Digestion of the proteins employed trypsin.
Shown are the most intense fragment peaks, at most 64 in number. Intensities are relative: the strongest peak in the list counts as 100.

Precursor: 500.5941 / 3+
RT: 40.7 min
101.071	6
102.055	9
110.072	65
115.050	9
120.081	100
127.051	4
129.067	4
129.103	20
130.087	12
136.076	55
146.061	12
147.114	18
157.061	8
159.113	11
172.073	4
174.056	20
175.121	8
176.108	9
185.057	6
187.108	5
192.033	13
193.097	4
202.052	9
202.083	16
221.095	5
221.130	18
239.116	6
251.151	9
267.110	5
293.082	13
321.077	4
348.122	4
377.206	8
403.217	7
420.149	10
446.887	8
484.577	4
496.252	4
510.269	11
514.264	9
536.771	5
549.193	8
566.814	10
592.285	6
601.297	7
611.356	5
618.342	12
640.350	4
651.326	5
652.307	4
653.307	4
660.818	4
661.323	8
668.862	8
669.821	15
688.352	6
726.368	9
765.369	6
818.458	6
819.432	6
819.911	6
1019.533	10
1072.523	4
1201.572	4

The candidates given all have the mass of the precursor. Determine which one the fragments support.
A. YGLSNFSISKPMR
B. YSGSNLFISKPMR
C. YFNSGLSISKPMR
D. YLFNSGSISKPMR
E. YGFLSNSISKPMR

YGFLSNSISKPMR, listed as E.

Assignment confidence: 99%
Assigned peaks:
m/z 175.121: y1
m/z 403.217: y3
m/z 618.342: y5
m/z 818.458: y7
m/z 1019.533: y9
m/z 510.269: y9(2+)
m/z 566.814: y10(2+)
m/z 640.350: y11(2+)
m/z 668.862: y12(2+)
m/z 221.095: b2
m/z 193.097: a2
m/z 120.081: imm F
m/z 136.076: imm Y